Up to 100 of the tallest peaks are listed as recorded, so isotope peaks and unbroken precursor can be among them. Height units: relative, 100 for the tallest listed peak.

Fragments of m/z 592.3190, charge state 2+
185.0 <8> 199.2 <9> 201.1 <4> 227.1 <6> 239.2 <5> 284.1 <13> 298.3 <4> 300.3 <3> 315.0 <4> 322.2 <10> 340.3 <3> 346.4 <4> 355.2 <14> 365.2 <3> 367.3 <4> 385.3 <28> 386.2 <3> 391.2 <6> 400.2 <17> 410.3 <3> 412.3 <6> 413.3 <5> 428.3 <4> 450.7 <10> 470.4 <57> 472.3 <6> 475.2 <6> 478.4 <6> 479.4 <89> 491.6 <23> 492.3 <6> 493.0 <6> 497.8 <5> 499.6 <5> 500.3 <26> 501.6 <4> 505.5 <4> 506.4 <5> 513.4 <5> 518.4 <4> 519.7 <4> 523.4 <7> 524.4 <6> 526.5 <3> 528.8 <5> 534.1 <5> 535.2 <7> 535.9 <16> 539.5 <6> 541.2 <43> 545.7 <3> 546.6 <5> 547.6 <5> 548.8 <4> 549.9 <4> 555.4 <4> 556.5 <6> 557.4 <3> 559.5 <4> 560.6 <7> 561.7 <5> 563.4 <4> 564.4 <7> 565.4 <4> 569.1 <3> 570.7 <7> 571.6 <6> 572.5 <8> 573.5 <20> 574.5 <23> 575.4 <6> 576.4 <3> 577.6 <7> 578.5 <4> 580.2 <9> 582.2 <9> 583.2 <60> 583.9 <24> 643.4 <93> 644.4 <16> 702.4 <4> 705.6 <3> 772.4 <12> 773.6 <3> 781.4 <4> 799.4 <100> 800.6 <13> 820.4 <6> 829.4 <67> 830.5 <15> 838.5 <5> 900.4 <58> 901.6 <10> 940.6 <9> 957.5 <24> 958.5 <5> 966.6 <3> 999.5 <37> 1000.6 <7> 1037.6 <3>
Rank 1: LLQGEPAEQAK
Confidence in the match: firm
Matched intensity: 46% | Bonds covered: 9 of 10 | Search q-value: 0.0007 | Protein match: Electron transfer flavoprotein subunit beta (etfB, P94550) | Species: Bacillus subtilis
Fragment matches:
* 346.4 = y3
* 475.2 = y4
* 643.4 = y6
* 322.2 = y6++
* 772.4 = y7
* 829.4 = y8
* 957.5 = y9
* 479.4 = y9++
* 535.9 = y10++
* 355.2 = b3
* 412.3 = b4
* 541.2 = b5
* 838.5 = b8
* 966.6 = b9
* 1037.6 = b10
* 201.1 = y2-NH3
* 940.6 = y9-NH3
* 470.4 = y9-H2O++
* 523.4 = b5-H2O
* 820.4 = b8-H2O
* 199.2 = a2
* 583.2 = parent-H2O++
* 644.4 = y6 M+1
* 773.6 = y7 M+1
* 830.5 = y8 M+1
* 958.5 = y9 M+1

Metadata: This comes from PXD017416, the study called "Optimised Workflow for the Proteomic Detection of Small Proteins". Sample organism: Bacillus subtilis subsp. subtilis str. 168. Experimental condition: strain: 168 trp+; material: cells (intracellular proteins); extract: Lys-C digest; method: LTQ Orbitrap Elite, CID. Method used for fragmentation: CID. Low-resolution MS/MS; allow 0.5 m/z on fragment masses.